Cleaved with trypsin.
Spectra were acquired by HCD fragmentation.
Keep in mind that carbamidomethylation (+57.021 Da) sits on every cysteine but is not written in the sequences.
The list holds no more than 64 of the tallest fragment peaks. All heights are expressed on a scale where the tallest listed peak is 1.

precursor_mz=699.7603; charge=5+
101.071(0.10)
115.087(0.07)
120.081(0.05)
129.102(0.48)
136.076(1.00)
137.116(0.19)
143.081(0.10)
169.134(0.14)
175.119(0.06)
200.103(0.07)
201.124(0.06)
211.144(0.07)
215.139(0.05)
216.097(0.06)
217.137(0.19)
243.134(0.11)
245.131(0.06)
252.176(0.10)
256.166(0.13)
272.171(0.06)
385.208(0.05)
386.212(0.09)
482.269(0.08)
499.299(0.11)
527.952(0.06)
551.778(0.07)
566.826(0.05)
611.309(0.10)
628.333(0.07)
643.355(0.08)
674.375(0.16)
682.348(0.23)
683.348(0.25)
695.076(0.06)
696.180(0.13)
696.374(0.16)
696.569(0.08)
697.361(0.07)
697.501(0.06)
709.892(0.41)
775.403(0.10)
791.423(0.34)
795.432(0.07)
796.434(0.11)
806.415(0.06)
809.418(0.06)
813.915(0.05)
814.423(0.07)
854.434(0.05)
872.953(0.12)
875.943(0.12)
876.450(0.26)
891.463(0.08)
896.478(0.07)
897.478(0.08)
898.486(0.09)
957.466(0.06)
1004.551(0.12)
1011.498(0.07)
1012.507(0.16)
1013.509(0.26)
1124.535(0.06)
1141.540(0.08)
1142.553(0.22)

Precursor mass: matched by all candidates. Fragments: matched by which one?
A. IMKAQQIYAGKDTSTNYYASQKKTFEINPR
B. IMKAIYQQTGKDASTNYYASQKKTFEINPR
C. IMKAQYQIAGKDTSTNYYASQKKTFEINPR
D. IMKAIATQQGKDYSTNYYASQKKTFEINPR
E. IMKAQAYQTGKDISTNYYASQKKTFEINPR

The answer is E.

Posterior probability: 99%
Fragment ions:
y1: 175.119
y2: 272.171
y3: 386.212
y4: 499.299
y5: 628.333
y6: 775.403
y7: 876.450
y8: 1004.551
y9²⁺: 566.826
y11²⁺: 674.375
y12²⁺: 709.892
y13²⁺: 791.423
y13³⁺: 527.952
y14²⁺: 872.953
y22³⁺: 854.434
b2: 245.131
b6: 643.355
b7: 806.415
b16²⁺: 875.943
b17²⁺: 957.466
y4-NH3: 482.269
y5-NH3: 611.309
a2: 217.137
internal AQ: 200.103
internal IS: 201.124
internal EI-CO: 215.139
internal TN: 216.097
internal EI: 243.134
imm(Q): 101.071
imm(F): 120.081
imm(Y): 136.076